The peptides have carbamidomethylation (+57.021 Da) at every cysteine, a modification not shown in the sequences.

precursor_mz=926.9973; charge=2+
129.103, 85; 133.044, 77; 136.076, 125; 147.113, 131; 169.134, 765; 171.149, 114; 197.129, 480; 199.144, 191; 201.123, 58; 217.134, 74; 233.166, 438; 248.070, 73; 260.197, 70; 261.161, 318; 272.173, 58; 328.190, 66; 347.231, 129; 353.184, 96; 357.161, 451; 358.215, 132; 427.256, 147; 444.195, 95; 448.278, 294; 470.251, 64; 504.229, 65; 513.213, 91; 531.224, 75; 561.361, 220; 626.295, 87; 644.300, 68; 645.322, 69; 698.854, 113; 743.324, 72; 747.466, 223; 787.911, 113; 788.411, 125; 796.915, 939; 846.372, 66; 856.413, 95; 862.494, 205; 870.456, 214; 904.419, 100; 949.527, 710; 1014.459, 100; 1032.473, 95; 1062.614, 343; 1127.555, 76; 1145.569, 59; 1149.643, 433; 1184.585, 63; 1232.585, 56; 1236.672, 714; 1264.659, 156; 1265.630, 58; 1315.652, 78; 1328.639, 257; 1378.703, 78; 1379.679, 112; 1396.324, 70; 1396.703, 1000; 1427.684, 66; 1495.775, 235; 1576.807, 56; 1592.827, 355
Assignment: IFPVCSSLSDSVITSLK, near certain, 99%
PTMs: only the fixed ones; Chemical formula: C82H137N19O27S; Error: +8.0 ppm; Explained intensity: 78%; Bond coverage: 15 of 16; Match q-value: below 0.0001; Protein's organism: Homo sapiens; Observed mass: 1851.980 Da; Residues the ladder does not order: S11-V12
Fragment annotation:
m/z 147.113: y1 +K
m/z 260.197: y2 +L
m/z 347.231: y3 +S
m/z 448.278: y4 +T
m/z 561.361: y5 +I
m/z 747.466: y7 +SV
m/z 862.494: y8 +D
m/z 949.527: y9 +S
m/z 1062.614: y10 +L
m/z 1149.643: y11 +S
m/z 1236.672: y12 +S
m/z 1396.703: y13 +C
m/z 698.854: y13++
m/z 1495.775: y14 +V
m/z 1592.827: y15 +P
m/z 796.915: y15++
m/z 870.456: y16++ +F
m/z 261.161: b2 +IF
m/z 358.215: b3 +P
m/z 129.103: y1-H2O
m/z 1378.703: y13-H2O
m/z 1379.679: y13-NH3
m/z 787.911: y15-H2O++
m/z 788.411: y15-NH3++
m/z 233.166: a2
m/z 169.134: PV-CO internal
m/z 197.129: PV internal
m/z 201.123: SL internal
m/z 248.070: CS internal
m/z 357.161: PVC internal
m/z 444.195: PVCS internal
m/z 504.229: FPVC internal
m/z 531.224: PVCSS internal
m/z 133.044: imm(C(cam))

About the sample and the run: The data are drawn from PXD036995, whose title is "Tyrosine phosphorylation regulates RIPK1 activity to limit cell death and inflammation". Sampled organism(s): Homo sapiens. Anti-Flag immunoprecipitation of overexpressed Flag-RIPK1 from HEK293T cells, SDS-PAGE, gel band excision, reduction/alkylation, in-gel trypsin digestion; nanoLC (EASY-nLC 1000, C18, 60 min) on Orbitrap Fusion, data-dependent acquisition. Experimental condition: strain: HEK293T; material: cells; genotype: overexpression of Flag-tagged human RIPK1; treatment: anti-Flag pull-down of Flag-RIPK1; extract: anti-Flag immunoprecipitate, in-gel tryptic digest. Proteolysis was carried out with trypsin. Acquisition details: instrument Orbitrap Fusion, fragmentation HCD.